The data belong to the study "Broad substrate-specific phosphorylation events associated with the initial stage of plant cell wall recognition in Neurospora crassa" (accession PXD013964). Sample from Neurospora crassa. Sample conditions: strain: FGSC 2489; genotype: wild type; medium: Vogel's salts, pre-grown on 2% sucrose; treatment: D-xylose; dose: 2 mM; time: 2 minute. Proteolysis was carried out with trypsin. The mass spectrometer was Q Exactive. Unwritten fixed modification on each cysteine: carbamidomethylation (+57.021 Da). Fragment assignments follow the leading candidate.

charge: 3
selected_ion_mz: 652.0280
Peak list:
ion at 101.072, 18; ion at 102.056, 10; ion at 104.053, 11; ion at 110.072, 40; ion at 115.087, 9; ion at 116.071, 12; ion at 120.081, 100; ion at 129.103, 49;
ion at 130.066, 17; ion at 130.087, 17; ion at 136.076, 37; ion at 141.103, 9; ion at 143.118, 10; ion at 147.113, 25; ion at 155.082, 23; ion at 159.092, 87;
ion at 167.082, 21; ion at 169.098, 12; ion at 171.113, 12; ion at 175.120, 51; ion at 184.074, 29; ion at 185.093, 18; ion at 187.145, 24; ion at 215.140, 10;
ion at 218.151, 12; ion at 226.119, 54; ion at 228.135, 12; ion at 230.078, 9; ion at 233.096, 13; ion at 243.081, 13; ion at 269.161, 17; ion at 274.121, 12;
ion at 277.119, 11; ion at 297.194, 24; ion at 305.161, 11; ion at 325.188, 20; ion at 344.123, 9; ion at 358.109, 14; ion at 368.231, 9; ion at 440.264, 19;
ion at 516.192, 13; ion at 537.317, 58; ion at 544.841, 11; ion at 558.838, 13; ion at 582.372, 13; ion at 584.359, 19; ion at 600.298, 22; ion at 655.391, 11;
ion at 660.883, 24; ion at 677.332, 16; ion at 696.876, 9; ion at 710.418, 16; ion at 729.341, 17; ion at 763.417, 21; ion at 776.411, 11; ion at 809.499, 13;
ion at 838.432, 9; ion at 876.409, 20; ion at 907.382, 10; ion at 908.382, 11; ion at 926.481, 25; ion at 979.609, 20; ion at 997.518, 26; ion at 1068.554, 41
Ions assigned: 147.113 (y1 +K); 218.151 (y2 +A); 838.432 (y7); 582.372 (b6); 809.499 (b9 +LGG); 979.609 (b11 +LG); 558.838 (b12^2 +H); 660.883 (b14^2 +FG); 710.418 (b15^2 +V); 129.103 (y1-18); 130.087 (y1-17); 120.081 (b2-17^2); 368.231 (b8-17^2); 228.135 (internal-GLG); 104.053 (Imm-M); 110.072 (Imm-H); 159.092 (Imm-W)
Hits:
1) RVGVIGLGGLGHFGVMWAK [0.90]
Modified residues: none
Molecular formula: C91H144N26O20S
Calculated monoisotopic mass: 1953.0771 Da
Error: -7.6 ppm
Explained intensity: 35%
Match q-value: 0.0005
Measured neutral mass: 1953.062 Da
Order not fixed by the main ion series: R1-G6, L7-G9, L10-G11, F13-G14, M16-W17